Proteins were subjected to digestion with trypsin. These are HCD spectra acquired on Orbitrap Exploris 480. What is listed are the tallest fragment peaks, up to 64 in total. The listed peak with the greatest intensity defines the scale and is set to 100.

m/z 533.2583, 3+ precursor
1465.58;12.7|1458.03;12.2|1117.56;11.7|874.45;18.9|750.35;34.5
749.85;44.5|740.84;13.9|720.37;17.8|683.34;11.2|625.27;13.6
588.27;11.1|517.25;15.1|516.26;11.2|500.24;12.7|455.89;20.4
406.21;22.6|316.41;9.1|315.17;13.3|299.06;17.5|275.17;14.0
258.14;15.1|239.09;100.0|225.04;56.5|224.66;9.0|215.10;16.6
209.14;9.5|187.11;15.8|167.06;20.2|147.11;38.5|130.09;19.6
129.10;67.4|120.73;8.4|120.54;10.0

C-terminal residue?
Lysine [K].

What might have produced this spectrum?
  VDEHKDGPSVQMQK [confident]

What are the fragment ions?
y1-H2O: 129.10
y1-NH3: 130.09
y1: 147.11
a2: 187.11
b2: 215.10
y2-NH3: 258.14
y2: 275.17
int SVQ: 315.17
y3: 406.21
y13^3+: 500.24
y4-H2O: 516.26
y4-NH3: 517.25
b11-NH3^2+: 588.27
y12-H2O^2+: 683.34
y6: 720.37
y13-H2O^2+: 740.84
y13^2+: 749.85
y8: 874.45
y10: 1117.56